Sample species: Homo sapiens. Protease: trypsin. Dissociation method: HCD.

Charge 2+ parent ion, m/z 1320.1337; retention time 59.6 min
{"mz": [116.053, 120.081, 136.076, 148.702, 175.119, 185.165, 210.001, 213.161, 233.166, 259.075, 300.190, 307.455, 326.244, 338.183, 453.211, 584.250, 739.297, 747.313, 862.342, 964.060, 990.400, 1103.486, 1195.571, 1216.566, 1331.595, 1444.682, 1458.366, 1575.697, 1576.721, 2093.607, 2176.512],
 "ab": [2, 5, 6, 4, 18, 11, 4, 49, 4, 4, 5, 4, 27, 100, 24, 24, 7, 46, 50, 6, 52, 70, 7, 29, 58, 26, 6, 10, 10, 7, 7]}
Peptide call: VLLFSQM(ox)TQMLDILQDYMDYR
Probability: 85%
Alternatives: VLLFSQMTQM(ox)LDILQDYMDYR (prob. 10%)
PTMs: oxidation on M7
Formula: C117H183N27O36S3
Error: +1.8 ppm
Explained intensity: 87%
Source protein: Chromodomain-helicase-DNA-binding protein 1-like (CHD1L, Q86WJ1)
Position in protein: 366-386
Precursor neutral mass: 2638.253 Da
Order not fixed by the main ion series: V1-L2, F4-M10
Matched peaks, assuming the first:
- 120.08: F immonium
- 136.08: Y immonium
- 175.12: y1
- 185.17: a2
- 213.16: b2
- 326.24: b3
- 338.18: y2
- 453.21: y3
- 584.25: y4
- 747.31: y5
- 862.34: y6
- 990.40: y7
- 1103.49: y8
- 1216.57: y9
- 1331.60: y10
- 1444.68: y11